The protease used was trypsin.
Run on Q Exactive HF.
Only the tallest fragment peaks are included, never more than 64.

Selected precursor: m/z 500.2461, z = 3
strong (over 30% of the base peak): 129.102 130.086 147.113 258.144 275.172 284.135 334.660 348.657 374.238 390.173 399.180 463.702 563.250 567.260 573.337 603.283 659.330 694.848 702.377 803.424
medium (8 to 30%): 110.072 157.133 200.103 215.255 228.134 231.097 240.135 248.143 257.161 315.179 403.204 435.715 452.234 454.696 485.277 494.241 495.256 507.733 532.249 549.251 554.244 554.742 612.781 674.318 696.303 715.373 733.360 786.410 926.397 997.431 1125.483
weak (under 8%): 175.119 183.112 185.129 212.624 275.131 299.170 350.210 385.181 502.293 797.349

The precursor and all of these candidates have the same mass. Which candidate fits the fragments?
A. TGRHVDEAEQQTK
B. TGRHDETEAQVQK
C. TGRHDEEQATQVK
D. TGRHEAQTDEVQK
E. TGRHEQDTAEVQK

TGRHDETEAQVQK, candidate B.

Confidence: 99%
Ion assignments:
mz,ion
348.657,b6++
563.250,b10++
284.135,b5++
573.337,y5
129.102,y1-H2O
463.702,b8++
147.113,y1
399.180,b7++
258.144,y2-NH3
702.377,y6
567.260,b5
803.424,y7
390.173,b7-H2O++
275.172,y2
374.238,y3
130.086,y1-NH3
696.303,b6
1125.483,b10
452.234,b4
494.241,parent-H2O+++
997.431,b9
554.742,b10-NH3++
231.097,internal-ET
257.161,y2-H2O
454.696,b8-H2O++
228.134,internal-QV
926.397,b8
612.781,b11++
554.244,b10-H2O++
549.251,b5-H2O
315.179,b3
110.072,immonium H
786.410,y7-NH3
200.103,internal-AQ
485.277,y4-NH3
502.293,y4
797.349,b7
299.170,internal-AQV
275.131,b5-H2O++